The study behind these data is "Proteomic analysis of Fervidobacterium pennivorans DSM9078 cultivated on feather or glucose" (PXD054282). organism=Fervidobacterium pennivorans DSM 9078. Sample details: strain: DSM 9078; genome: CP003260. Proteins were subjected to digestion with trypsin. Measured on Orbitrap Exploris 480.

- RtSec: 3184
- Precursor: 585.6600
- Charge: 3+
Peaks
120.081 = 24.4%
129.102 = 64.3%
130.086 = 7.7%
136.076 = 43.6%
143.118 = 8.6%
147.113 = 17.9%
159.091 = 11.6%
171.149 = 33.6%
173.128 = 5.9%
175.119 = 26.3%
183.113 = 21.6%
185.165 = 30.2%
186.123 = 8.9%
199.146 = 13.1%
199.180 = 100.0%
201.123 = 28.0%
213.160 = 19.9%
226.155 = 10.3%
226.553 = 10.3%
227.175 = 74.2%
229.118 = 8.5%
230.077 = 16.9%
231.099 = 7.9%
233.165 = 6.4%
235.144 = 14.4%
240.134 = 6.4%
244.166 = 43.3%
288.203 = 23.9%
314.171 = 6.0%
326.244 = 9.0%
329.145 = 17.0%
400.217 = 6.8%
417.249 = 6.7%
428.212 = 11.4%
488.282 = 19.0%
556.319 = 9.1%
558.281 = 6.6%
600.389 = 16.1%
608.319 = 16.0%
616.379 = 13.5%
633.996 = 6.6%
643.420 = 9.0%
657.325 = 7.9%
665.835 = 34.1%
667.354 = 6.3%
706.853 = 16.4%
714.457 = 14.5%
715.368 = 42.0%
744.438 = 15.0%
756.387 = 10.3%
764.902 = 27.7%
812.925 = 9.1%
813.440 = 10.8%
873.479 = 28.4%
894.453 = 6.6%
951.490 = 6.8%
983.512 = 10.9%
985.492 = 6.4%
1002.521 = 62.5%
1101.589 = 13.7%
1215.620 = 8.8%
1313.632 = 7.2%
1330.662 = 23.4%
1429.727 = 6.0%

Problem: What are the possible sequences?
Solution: ILVVDNVEEQKAELR, probability 0.99

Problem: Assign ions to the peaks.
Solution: int. VV-28 = 171.149, y1 = 175.119, int. LV-28 = 185.165, int. VV = 199.146, a2 = 199.180, int. VE-28 = 201.123, int. LV = 213.160, b2 = 227.175, int. VE = 229.118, int. DN = 230.077, y2 = 288.203, int. VVD = 314.171, b3 = 326.244, int. VDN = 329.145, y3-17 = 400.217, y3 = 417.249, int. VVDN = 428.212, y4 = 488.282, y10^2+ = 608.319, y5 = 616.379, y11-17^2+ = 657.325, y11^2+ = 665.835, y12-17^2+ = 706.853, y12^2+ = 715.368, y6 = 744.438, y13-17^2+ = 756.387, y13^2+ = 764.902, y14-17^2+ = 812.925, y7 = 873.479, y8-17 = 985.492, y8 = 1002.521, y9 = 1101.589, y11-17 = 1313.632, y11 = 1330.662, y12 = 1429.727

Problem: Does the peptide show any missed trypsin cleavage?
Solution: The count is 1, after K11.

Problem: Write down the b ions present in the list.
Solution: b2 and b3.

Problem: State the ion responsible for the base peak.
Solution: The m/z 199.180 peak is a2, meaning the first 2 residues (IL), charge 1+, minus CO.